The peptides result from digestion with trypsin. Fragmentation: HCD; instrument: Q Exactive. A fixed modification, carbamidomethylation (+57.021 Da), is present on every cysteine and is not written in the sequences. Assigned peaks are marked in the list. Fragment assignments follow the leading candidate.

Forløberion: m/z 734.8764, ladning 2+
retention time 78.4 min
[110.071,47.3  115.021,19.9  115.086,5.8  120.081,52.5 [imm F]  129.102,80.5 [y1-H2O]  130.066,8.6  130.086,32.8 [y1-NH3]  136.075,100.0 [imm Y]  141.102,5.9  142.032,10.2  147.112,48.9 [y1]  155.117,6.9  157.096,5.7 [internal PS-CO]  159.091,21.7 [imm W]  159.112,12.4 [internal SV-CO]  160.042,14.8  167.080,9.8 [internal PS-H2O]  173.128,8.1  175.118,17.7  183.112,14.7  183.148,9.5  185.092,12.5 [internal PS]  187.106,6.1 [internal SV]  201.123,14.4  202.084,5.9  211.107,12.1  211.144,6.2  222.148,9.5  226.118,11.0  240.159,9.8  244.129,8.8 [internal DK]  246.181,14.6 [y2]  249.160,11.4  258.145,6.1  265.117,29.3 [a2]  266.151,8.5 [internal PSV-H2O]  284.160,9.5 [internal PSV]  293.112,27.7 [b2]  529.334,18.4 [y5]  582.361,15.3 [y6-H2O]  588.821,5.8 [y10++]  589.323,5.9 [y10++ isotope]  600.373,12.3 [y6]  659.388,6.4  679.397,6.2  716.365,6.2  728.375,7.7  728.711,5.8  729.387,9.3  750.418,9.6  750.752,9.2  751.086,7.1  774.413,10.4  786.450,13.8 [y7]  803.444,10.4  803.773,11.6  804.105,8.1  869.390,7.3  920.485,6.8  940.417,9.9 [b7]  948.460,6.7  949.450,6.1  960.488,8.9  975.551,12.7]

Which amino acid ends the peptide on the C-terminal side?
K = lysine.

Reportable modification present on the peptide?
Modifications to report: none.

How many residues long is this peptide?
12 amino acid residues.

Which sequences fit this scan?
1. YEFDKWAPSVVK (99%)

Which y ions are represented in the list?
y1, y2, y5, y6, y7 and y10.

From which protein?
SWI/SNF-related matrix-associated actin-dependent regulator of chromatin subfamily A member 2 (SMARCA2, P51531), residues 790 to 801; number of other genes with the same peptide: 1.